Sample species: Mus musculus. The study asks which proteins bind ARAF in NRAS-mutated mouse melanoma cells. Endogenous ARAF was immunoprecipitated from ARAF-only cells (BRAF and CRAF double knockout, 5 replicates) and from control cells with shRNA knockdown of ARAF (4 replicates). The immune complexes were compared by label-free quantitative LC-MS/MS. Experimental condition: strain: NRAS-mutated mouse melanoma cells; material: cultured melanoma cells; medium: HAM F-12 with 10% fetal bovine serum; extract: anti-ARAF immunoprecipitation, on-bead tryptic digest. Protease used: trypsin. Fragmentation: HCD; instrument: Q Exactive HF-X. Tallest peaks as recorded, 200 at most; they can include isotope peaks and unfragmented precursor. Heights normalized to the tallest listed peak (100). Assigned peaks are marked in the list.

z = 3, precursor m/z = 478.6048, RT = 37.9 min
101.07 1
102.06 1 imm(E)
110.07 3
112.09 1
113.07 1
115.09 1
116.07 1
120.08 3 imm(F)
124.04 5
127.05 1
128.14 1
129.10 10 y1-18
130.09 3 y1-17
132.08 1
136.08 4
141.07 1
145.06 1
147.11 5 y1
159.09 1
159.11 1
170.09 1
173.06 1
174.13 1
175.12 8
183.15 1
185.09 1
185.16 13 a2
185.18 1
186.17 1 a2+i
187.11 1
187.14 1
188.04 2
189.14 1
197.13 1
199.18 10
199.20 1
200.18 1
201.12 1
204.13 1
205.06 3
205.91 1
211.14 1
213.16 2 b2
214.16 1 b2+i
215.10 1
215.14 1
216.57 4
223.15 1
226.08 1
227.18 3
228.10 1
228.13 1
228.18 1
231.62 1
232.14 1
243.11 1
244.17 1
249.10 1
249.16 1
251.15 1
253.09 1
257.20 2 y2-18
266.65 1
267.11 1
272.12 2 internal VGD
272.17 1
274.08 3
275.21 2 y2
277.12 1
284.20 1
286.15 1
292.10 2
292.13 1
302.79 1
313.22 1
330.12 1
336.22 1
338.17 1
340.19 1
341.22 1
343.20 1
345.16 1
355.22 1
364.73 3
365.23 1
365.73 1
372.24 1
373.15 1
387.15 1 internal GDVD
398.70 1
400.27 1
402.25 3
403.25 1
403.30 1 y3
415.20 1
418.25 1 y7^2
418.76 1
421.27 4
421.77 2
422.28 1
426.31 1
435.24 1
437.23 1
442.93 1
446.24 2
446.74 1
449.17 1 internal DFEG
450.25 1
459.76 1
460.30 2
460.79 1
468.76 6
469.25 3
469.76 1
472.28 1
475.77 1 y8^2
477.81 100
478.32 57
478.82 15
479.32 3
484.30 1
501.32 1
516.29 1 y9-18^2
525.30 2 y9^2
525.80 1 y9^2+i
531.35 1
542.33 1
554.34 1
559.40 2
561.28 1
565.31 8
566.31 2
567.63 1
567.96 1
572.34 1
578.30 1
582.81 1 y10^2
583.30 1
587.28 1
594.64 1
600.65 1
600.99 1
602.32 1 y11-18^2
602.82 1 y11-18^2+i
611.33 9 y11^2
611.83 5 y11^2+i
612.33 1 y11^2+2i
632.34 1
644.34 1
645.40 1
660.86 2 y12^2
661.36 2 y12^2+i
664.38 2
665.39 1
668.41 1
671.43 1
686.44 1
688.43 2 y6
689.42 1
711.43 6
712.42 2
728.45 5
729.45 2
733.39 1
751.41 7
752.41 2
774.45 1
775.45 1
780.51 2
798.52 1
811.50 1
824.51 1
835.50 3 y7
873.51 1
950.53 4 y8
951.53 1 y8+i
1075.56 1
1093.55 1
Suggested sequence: LVGDVDFEGVKKK
Posterior probability: 99%
Monoisotopic mass: 1432.7926 Da
Precursor error: -0.0 ppm
Bonds covered: 10 of 12
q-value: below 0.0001
Protein's organism: Mus musculus
Measured neutral mass: 1432.793 Da
Order not shown by the fragments: E8-V10